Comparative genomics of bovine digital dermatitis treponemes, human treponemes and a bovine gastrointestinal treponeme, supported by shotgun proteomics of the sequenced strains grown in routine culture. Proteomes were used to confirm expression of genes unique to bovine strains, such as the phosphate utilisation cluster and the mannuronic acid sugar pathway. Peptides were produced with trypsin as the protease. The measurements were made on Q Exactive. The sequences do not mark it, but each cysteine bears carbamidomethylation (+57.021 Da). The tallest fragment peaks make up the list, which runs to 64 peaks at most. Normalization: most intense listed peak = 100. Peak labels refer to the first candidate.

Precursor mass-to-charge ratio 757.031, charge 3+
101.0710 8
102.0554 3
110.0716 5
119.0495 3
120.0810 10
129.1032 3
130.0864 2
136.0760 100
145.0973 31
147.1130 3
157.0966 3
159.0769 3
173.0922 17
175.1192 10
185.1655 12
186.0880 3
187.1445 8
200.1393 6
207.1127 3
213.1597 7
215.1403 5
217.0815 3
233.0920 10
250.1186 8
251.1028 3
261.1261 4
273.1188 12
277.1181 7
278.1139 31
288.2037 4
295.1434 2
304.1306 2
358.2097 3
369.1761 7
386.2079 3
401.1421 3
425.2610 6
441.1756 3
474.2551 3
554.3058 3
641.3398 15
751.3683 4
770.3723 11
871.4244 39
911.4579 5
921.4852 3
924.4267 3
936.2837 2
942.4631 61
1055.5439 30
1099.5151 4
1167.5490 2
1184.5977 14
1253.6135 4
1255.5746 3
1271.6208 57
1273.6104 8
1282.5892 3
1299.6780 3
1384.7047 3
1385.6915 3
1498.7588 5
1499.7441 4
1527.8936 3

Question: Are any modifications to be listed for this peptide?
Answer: None to report.

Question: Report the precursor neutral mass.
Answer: 2268.071 Da, which is the difference m/z − 1.00728 multiplied by 3.

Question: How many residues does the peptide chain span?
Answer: It contains 20 residues.

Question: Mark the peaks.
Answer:
y1: 175.1192
y2: 288.2037
y3: 425.2610
y4: 554.3058
y5: 641.3398
y6: 770.3723
y7: 871.4244
y8: 942.4631
y9: 1055.5439
y10: 1184.5977
y11: 1271.6208
y12: 1384.7047
y13: 1498.7588
b2: 173.0922
y10-NH3: 1167.5490
y11-H2O: 1253.6135
a2: 145.0973
int SA: 159.0769
int AN: 186.0880
int SE: 217.0815
int YS-H2O: 233.0920
int YN-CO: 250.1186
int YS: 251.1028
int SAN: 273.1188
int YN: 278.1139
int YNY: 441.1756
imm(E): 102.0554
imm(H): 110.0716
imm(Y): 136.0760

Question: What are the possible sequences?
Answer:
#1 TAYNYSANISEIATESEHLR (confidence 99%)

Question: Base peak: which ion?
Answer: The peak at m/z 136.0760 is the ion imm(Y), which here means the immonium ion of tyrosine.

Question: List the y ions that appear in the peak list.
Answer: y1, y2, y3, y4, y5, y6, y7, y8, y9, y10, y11, y12 and y13.